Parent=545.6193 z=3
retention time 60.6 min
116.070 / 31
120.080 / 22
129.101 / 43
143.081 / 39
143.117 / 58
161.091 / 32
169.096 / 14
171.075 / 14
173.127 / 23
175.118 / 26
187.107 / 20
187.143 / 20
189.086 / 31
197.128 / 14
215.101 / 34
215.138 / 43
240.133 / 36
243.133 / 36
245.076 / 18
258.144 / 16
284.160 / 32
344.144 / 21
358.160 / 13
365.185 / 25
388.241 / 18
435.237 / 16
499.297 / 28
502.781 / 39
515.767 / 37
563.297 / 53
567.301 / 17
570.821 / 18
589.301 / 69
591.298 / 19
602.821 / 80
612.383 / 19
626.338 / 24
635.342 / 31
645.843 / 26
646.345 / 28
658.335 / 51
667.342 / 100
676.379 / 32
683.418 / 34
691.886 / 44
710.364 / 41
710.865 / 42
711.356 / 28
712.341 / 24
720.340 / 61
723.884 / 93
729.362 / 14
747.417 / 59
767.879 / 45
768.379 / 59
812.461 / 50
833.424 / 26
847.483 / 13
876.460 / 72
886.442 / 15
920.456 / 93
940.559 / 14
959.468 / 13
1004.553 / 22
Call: STLEAEKEALQM[+15.9949]LR, probability 99%
Mods: oxidation on M12 | Chemical formula: C68H119N19O25S | Precursor mass error: +0.9 ppm | Intensity explained: 46% | Backbone bonds with an ion: 11 of 13 | Protein's organism: Pisum sativum | Neutral mass: 1633.836 Da
Explained peaks: 667.342 is y11(2+) | 723.884 is y12(2+) | 602.821 is y10(2+) | 876.460 is y7 | 747.417 is y6 | 563.297 is y4 | 658.335 is y11-H2O(2+) | 812.461 is y7-CH4SO | 691.886 is y12-CH4SO(2+) | 502.781 is y8(2+) | 683.418 is y6-CH4SO | 161.091 is a2 | 676.379 is y5 | 284.160 is b3-H2O | 635.342 is y11-CH4SO(2+) | 189.086 is b2 | 499.297 is y4-CH4SO | 175.118 is y1 | 1004.553 is y8 | 612.383 is y5-CH4SO | 570.821 is y10-CH4SO(2+) | 567.301 is y9(2+) | 435.237 is y3 | 940.559 is y8-CH4SO | 171.075 is b2-H2O | 959.468 is b9

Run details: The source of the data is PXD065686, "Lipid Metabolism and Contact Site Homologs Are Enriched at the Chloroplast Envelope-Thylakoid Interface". The origin of the sample is Lathyrus oleraceus. Proteins were digested with trypsin. Instrument used: Orbitrap Eclipse.